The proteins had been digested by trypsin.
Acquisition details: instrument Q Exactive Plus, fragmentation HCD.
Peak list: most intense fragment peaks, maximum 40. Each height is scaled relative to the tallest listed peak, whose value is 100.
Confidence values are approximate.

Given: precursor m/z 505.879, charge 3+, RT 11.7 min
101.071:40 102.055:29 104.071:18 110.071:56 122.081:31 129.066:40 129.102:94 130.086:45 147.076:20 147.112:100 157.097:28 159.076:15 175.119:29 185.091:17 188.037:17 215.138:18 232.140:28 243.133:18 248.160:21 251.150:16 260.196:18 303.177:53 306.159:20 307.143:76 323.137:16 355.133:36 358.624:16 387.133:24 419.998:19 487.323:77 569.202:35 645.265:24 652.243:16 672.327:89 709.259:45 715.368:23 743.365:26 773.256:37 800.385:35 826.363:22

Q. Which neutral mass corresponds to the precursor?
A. Taking the proton mass 1.00728 off the m/z and then multiplying by 3 gives 1514.615 Da.

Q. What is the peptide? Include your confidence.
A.
1) LRDETGAGM[Oxidation]M[Oxidation]DC[Carbamidomethyl]K (prob. 0.99)

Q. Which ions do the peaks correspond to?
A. 102.06: imm. E; 129.10: y1-18; 130.09: y1-17; 147.11: y1; 307.14: y2; 355.13: y6-64^2; 358.62: y5^2; 387.13: y6^2; 569.20: y4; 652.24: y5-64; 672.33: b6; 709.26: y6-64; 715.37: a7; 743.37: b7; 773.26: y6; 800.39: b8

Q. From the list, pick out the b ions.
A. b6, b7 and b8.